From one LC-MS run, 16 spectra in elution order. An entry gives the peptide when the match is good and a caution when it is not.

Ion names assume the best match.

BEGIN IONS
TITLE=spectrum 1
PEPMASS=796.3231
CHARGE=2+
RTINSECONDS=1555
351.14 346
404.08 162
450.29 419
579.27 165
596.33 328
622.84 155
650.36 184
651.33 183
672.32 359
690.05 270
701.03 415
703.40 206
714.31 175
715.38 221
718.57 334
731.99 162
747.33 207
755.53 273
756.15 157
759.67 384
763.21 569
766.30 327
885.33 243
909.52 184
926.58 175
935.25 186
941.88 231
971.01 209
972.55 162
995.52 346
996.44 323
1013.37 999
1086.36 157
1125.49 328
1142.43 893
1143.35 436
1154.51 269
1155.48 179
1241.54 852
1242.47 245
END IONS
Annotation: 351.14 [b3] | 450.29 [b4] | 579.27 [b5] | 596.33 [y5] | 690.05 [y11^2+] | 718.57 [y12^2+] | 885.33 [y7] | 1013.37 [y8] | 1142.43 [y9] | 1143.35 [y9 13C] | 1241.54 [y10] | 1242.47 [y10 13C]
Top candidate: (fo)-QGHVEQC(cam)EC(cam)FGGR, probability 85%
Intensity explained: 45%
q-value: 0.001
Species: Homo sapiens
Residues whose order the peaks leave open: C7-E8, C9-R13

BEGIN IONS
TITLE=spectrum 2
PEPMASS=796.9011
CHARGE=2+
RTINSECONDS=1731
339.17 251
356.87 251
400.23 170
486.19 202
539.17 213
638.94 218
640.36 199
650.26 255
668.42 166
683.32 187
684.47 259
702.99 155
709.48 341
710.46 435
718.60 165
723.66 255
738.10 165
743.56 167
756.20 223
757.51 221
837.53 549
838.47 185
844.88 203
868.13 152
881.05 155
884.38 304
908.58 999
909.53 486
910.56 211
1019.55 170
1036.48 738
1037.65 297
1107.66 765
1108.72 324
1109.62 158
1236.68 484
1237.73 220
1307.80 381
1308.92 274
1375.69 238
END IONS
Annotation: 339.17 [b3-18] | 486.19 [b4] | 539.17 [b5-18] | 638.94 [b12^2+] | 668.42 [b6-17] | 709.48 [y7] | 718.60 [y14^2+] | 837.53 [y8] | 838.47 [y8 13C] | 884.38 [b8] | 908.58 [y9] | 909.53 [y9 13C] | 1019.55 [y10-17 or a9] | 1036.48 [y10] | 1037.65 [y10 13C] | 1107.66 [y11] | 1108.72 [y11 13C] | 1236.68 [y12] | 1237.73 [y12 13C] | 1307.80 [y13] | 1308.92 [y13 13C] | 1375.69 [b13]
Top candidate: (fo)-EKAEAQAQYSAAVAK, probability 85%
Intensity explained: 68%
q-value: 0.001
Species: Homo sapiens
Residues whose order the peaks leave open: Y9-A12, A14-K15

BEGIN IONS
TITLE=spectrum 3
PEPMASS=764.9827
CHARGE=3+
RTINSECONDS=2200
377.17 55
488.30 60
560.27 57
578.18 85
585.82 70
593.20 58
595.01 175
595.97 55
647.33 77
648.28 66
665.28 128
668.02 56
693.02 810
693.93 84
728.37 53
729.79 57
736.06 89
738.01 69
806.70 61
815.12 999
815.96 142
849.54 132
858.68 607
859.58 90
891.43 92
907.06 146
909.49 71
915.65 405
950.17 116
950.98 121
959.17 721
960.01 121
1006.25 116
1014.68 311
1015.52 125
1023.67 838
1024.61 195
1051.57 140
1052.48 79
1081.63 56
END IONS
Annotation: 377.17 [b3] | 560.27 [b5-18] | 578.18 [b5] | 585.82 [y10-18^2+] | 595.01 [y10^2+] | 647.33 [b6-18] | 665.28 [b6] | 693.02 [y12^2+] | 736.06 [y19^3+] | 815.12 [y14^2+] | 849.54 [b16^2+ or y15-18^2+] | 858.68 [y15^2+] | 891.43 [b8-18] | 909.49 [b8] | 915.65 [y16^2+] | 950.17 [y17-18^2+] | 959.17 [y17^2+] | 1006.25 [b9] | 1014.68 [y18-18^2+] | 1023.67 [y18^2+] | 1051.57 [y9] | 1052.48 [y9 13C]
Top candidate: SC(cam)ESNSPFPVHPGTAEC(cam)C(cam)T(fo)K, probability 75% / SC(cam)ESNSPFPVHPGT(fo)AEC(cam)C(cam)TK, probability 10%
Species: Homo sapiens

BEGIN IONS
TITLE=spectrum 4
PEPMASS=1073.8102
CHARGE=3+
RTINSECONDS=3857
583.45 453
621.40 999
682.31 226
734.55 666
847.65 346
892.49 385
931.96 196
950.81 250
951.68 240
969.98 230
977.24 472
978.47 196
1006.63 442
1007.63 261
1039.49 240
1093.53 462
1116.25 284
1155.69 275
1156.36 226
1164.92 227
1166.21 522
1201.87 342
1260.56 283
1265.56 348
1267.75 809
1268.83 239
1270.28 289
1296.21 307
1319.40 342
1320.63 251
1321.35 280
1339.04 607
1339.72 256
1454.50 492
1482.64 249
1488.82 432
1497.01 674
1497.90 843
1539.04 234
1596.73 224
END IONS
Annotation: 583.45 [y4] | 682.31 [y5] | 892.49 [y7] | 977.24 [y19^2+] | 1006.63 [y9 or b20^2+] | 1093.53 [y10] | 1155.69 [b24-18^2+] | 1164.92 [b24^2+] | 1166.21 [y23^2+] | 1201.87 [y24^2+] | 1260.56 [b26-18^2+] | 1265.56 [y12] | 1267.75 [b12] | 1268.83 [b12 13C] | 1319.40 [b27^2+] | 1482.64 [b15] | 1497.01 [y29^2+]
Top candidate: VQSTELC(cam)AGHLAGGTD(-h2o)SC(cam)QGDSGGPLVC(cam)FEK, probability 20% / VQSTELC(cam)AGHLAGGT(-h2o)DSC(cam)QGDSGGPLVC(cam)FEK, probability 5%

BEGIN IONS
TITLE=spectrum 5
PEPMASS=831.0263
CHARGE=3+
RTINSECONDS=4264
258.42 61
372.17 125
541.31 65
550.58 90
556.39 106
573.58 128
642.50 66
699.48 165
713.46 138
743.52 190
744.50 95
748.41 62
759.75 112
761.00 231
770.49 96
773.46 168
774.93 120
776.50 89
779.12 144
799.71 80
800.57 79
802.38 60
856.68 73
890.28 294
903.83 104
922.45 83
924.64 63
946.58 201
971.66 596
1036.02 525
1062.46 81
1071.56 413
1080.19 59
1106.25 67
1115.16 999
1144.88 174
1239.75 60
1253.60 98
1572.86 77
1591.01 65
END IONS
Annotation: 713.46 [b6] | 761.00 [y13^2+] | 773.46 [b13^2+] | 776.50 [y6] | 890.28 [y15^2+] | 922.45 [b16^2+] | 946.58 [y8] | 971.66 [y16^2+] | 1036.02 [y17^2+] | 1071.56 [y18^2+] | 1080.19 [b18^2+] | 1106.25 [y19-18^2+] | 1115.16 [y19^2+] | 1144.88 [b19^2+] | 1253.60 [b11]
Top candidate: DFSAEYEED(-h2o)GKYEGLQEWEGK, probability 45% / DFSAEYE(-h2o)EDGKYEGLQEWEGK, probability 20% / DFSAEYEE(-h2o)DGKYEGLQEWEGK, probability 20% / DFSAEYEEDGKYE(-h2o)GLQEWEGK, probability 5%
Species: Homo sapiens

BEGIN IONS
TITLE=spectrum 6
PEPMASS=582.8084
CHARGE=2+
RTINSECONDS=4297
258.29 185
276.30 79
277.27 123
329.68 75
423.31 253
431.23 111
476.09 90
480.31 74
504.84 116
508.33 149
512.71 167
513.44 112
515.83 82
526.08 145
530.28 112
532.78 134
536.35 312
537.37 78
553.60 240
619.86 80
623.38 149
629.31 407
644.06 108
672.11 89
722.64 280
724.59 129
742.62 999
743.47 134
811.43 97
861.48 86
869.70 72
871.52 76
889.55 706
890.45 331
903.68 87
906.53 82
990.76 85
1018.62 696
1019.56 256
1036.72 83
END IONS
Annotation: 258.29 [y2-18] | 276.30 [y2] | 423.31 [y3] | 431.23 [b3] | 530.28 [b4] | 536.35 [y4] | 537.37 [y4 13C] | 629.31 [b5] | 742.62 [b6] | 743.47 [b6 13C] | 861.48 [a7] | 871.52 [b7-18] | 889.55 [b7] | 890.45 [b7 13C] | 1018.62 [b8] | 1019.56 [b8 13C]
Top candidate: (fo)-MRDVVLFEK, probability 80%

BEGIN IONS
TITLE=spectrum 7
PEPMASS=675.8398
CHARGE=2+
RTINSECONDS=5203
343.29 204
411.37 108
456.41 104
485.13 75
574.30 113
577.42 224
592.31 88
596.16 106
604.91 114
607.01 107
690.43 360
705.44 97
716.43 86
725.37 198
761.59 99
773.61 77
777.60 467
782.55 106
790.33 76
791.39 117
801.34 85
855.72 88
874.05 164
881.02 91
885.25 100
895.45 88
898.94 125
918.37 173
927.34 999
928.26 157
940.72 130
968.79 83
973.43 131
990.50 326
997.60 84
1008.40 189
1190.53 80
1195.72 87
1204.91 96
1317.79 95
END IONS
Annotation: 343.29 [y3] | 411.37 [b4] | 456.41 [y4] | 574.30 [b5] | 604.91 [y11^2+] | 690.43 [y6] | 777.60 [y7] | 790.33 [b7-18] | 791.39 [b7-17] | 895.45 [b8] | 940.72 [y8] | 990.50 [b9-18] | 997.60 [y9] | 1008.40 [b9]
Top candidate: (fo)-NPNGYSFSIPVK, probability 90%
Intensity explained: 39%
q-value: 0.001
Species: Homo sapiens
Residues whose order the peaks leave open: P2-N3, F7-S8, P10-K12

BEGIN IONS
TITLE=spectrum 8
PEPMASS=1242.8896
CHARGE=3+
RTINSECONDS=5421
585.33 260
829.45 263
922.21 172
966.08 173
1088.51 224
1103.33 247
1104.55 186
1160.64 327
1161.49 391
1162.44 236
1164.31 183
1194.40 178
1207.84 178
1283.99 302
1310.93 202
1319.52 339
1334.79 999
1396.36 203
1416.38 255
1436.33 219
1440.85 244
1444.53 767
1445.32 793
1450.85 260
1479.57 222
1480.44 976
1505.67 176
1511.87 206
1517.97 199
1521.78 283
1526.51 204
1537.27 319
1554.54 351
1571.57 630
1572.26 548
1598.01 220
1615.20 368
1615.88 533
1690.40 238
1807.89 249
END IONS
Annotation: 585.33 [y5] | 1103.33 [b19^2+] | 1160.64 [b10] | 1283.99 [y22^2+] | 1319.52 [y11] | 1334.79 [y23^2+] | 1416.38 [y24^2+] | 1444.53 [y25^2+] | 1480.44 [y26^2+] | 1521.78 [y13] | 1571.57 [b27^2+] | 1615.20 [b28^2+] | 1690.40 [y29^2+]
Top candidate: LSFFC(cam)LAGYTTESGRQEEQ(deam)TTC(cam)TTEGWSPEPR, probability 35% / LSFFC(cam)LAGYTTESGRQ(deam)EEQTTC(cam)TTEGWSPEPR, probability 35%

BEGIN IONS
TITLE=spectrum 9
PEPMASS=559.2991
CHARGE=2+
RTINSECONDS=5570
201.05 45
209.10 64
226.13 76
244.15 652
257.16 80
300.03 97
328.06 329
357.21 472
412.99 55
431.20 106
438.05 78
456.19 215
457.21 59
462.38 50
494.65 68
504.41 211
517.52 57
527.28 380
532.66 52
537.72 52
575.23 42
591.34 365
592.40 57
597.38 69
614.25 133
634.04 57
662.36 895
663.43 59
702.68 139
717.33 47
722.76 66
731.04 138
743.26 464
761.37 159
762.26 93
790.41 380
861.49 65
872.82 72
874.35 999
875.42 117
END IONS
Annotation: 226.13 [y2-18] | 244.15 [y2] | 257.16 [b2] | 300.03 [a3] | 328.06 [b3] | 357.21 [y3] | 431.20 [y8^2+] | 456.19 [b4] | 457.21 [b4 13C] | 504.41 [y4] | 527.28 [b5] | 591.34 [y5] | 592.40 [y5 13C] | 597.38 [b6-17] | 614.25 [b6] | 662.36 [y6] | 663.43 [y6 13C] | 743.26 [b7-18] | 761.37 [b7] | 762.26 [b7 13C] | 790.41 [y7] | 861.49 [y8] | 874.35 [b8] | 875.42 [b8 13C]
Top candidate: (fo)-LDAQASFLPK, probability 90%
Intensity explained: 86%
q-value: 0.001
Species: Homo sapiens
Residues whose order the peaks leave open: L1-D2, P9-K10

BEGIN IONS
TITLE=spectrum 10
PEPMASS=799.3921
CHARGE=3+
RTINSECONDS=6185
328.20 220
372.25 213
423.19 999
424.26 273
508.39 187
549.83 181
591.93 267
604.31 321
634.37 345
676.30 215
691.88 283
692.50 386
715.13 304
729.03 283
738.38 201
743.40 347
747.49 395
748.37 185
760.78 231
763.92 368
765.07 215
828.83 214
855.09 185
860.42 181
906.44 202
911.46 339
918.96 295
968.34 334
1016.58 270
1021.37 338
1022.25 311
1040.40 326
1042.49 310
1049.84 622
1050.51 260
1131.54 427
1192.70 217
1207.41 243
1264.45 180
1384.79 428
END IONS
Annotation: none
Top candidate: no peptide assigned

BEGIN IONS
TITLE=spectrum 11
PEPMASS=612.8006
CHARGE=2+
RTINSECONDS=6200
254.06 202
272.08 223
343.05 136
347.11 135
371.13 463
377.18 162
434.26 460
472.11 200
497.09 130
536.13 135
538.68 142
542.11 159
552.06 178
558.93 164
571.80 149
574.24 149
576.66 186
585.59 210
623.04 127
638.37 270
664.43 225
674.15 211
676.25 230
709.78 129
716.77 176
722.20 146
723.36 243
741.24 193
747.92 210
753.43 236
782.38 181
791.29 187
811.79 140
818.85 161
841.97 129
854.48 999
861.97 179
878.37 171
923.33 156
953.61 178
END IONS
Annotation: 254.06 [b2-18] | 272.08 [b2] | 347.11 [y3] | 371.13 [b3] | 377.18 [y7^2+] | 434.26 [y4] | 472.11 [b4] | 638.37 [y6] | 753.43 [y7] | 791.29 [b7] | 854.48 [y8] | 878.37 [b8] | 953.61 [y9]
Top candidate: (fo)-GWVTDGFSSLK, probability 90%
Intensity explained: 46%
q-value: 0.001
Species: Homo sapiens
Residues whose order the peaks leave open: G1-W2, G6-F7, S9-K11

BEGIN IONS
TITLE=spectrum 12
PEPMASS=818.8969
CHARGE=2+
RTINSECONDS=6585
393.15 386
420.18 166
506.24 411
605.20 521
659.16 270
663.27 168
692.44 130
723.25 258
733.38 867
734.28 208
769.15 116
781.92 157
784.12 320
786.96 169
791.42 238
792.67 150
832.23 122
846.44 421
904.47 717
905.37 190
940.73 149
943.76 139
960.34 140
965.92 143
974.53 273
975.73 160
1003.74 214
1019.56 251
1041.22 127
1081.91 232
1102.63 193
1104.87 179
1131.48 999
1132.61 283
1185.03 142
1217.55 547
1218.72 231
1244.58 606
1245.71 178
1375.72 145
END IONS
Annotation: 393.15 [y3] | 420.18 [b3] | 506.24 [y4] | 605.20 [y5] | 659.16 [y11^2+] | 663.27 [b5] | 723.25 [y12^2+] | 733.38 [y6] | 734.28 [y6 13C] | 791.42 [b6] | 846.44 [y7] | 904.47 [b7] | 905.37 [b7 13C] | 974.53 [y8] | 975.73 [y8 13C] | 1102.63 [y9] | 1131.48 [b9] | 1132.61 [b9 13C] | 1217.55 [y10] | 1218.72 [y10 13C] | 1244.58 [b10] | 1245.71 [b10 13C] | 1375.72 [b11]
Top candidate: (fo)-YEVDQQIQVLMDK, probability 90%
Intensity explained: 75%
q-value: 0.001
Species: Homo sapiens
Residues whose order the peaks leave open: D12-K13

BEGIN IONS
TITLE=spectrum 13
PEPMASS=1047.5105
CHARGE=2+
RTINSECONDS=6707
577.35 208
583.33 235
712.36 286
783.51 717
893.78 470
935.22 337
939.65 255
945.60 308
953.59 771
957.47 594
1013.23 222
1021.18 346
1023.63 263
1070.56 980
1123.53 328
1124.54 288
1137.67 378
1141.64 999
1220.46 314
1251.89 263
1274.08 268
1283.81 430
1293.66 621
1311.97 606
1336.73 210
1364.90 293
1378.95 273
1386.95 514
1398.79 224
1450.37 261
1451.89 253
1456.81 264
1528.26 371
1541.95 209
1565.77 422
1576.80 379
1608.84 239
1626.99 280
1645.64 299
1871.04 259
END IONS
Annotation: 583.33 [y5] | 712.36 [b6-18] | 783.51 [y7] | 953.59 [y9] | 957.47 [b8] | 1070.56 [b9] | 1123.53 [b10-18] | 1124.54 [b10-18 13C] | 1137.67 [y11] | 1141.64 [b10] | 1251.89 [y12] | 1293.66 [b12-18] | 1364.90 [y13] | 1398.79 [b13] | 1451.89 [y14] | 1565.77 [y15] | 1608.84 [b15-18] | 1626.99 [b15]
Top candidate: (fo)-FDHTNSLNIAGLSLDFSSK, probability 80%

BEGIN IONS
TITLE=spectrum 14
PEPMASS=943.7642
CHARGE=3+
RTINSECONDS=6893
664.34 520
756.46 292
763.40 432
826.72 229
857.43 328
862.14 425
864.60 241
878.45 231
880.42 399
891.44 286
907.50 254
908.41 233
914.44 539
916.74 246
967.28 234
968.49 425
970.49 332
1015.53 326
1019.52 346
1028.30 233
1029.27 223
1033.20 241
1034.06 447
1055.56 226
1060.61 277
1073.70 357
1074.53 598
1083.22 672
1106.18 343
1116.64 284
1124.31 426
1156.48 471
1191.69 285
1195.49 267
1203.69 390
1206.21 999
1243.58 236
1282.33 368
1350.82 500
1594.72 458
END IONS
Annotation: 664.34 [y6] | 763.40 [y7] | 891.44 [b7] | 1015.53 [b9-18] | 1033.20 [b19^2+ or b9] | 1060.61 [y10-18] | 1083.22 [b20^2+] | 1156.48 [b21^2+] | 1191.69 [y11] | 1206.21 [b22^2+]
Top candidate: REDFDVEAADSAGNC(cam)LDSLVFVAGDR via the M+1 peak, probability 35%

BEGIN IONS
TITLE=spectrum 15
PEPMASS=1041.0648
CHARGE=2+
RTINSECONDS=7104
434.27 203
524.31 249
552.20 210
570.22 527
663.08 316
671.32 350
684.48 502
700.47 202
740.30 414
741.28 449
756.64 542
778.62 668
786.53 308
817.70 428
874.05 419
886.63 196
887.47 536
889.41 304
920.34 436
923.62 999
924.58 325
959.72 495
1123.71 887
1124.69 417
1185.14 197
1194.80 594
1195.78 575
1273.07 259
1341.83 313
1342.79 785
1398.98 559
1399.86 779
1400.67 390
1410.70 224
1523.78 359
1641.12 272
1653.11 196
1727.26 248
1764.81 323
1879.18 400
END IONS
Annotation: 552.20 [b5-18] | 570.22 [b5] | 671.32 [y6] | 740.30 [b7] | 756.64 [y14^2+] | 786.53 [y7] | 887.47 [b8] | 923.62 [y8] | 924.58 [y8 13C] | 1123.71 [y10] | 1124.69 [y10 13C] | 1194.80 [y11] | 1341.83 [y12] | 1398.98 [y13] | 1410.70 [b13] | 1523.78 [b14] | 1641.12 [y15] | 1764.81 [b16]
Top candidate: (fo)-ILGEELGFASLHDLQLLGK, probability 85%
Intensity explained: 48%
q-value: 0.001
Species: Homo sapiens
Residues whose order the peaks leave open: I1-E4, S10-L11, Q15-L16, L17-K19

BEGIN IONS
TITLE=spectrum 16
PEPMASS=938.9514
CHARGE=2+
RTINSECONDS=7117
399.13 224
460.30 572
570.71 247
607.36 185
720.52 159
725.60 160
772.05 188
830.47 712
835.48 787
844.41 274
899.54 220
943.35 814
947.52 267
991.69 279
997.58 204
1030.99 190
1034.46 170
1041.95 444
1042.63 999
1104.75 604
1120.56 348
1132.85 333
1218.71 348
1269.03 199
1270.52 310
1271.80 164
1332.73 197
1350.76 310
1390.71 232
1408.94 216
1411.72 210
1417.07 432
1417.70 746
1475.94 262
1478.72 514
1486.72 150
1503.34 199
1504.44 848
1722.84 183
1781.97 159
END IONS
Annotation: 399.13 [b3] | 460.30 [y4] | 607.36 [y5] | 720.52 [y6] | 830.47 [b7] | 835.48 [y7] | 943.35 [b8] | 1042.63 [b9] | 1104.75 [y10] | 1270.52 [b11] | 1332.73 [y12-18] | 1350.76 [y12] | 1417.70 [b12] | 1478.72 [y13] | 1486.72 [b13-18]
Top candidate: (fo)-EQLQDMGLVDLFSPEK, probability 90%
Intensity explained: 52%
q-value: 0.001
Species: Homo sapiens
Residues whose order the peaks leave open: E1-L3, D5-M6, S13-K16

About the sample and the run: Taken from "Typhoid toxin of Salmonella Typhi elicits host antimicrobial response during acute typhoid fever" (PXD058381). The sample was taken from Homo sapiens. Plasma proteomics of human participants challenged with wild-type toxigenic or toxin-negative Salmonella Typhi, compared with uninfected baseline samples. The study asks which host proteins are released in response to typhoid toxin during bacteraemia. Sample details: material: blood plasma, immunodepleted of 14 abundant proteins. Proteins were cut into peptides with trypsin. Spectra were recorded on LTQ Orbitrap Elite using CID fragmentation. MS2 resolution: low (0.5 m/z tolerance).